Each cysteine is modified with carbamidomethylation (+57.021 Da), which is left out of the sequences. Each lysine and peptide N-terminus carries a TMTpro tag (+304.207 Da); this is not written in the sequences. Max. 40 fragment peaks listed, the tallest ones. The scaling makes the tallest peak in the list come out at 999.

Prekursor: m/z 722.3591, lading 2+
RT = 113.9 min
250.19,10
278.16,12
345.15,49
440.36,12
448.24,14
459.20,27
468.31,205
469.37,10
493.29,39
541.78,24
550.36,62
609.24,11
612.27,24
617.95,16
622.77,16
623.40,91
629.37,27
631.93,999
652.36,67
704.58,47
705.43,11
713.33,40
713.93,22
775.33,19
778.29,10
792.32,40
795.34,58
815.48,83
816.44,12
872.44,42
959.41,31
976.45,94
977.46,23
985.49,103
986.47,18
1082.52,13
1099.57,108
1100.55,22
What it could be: {"YPSYGLNYY": "99%"}
PTMs: only the fixed ones | Formula: C64[13C]7H95N11[15N]2O19 | Theoretical neutral mass: 1442.7043 Da | Explained intensity: 41% | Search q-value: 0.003 | Species: Bos taurus | Peptide ends: one end was not made by the enzyme | Residues the ladder does not order: P2-S3
Matched peaks:
mz,ion
345.15,y2
459.20,y3
629.37,y5
792.32,y6
976.45,y8
468.31,b1
652.36,b3
815.48,b4
872.44,b5
985.49,b6
1099.57,b7
612.27,y5-NH3
959.41,y8-NH3
1082.52,b7-NH3
713.33,precursor-H2O 2+
469.37,b1 isotope
816.44,b4 isotope
977.46,y8 isotope
986.47,b6 isotope
1100.55,b7 isotope

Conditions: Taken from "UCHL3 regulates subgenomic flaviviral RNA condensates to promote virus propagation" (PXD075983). The biological source of the sample is Homo sapiens. Biotin-labelled proteins captured on streptavidin magnetic beads, eluted by boiling, digested, TMT labelled, peptides fractionated; LC-MS/MS on Q Exactive Orbitrap. Sample details: strain: HEK293; material: streptavidin pulldown of cell lysate; extract: biotinylated proteins (BASU proximity labelling, streptavidin enrichment); mixed conditions: ZIKV sfRNA-BoxB or control RNA motif, Zika virus or mock infection. Protease: trypsin. The peptide ions were fragmented by CID; the mass spectrometer was Q Exactive HF. Fragment m/z values are accurate only to about 0.5.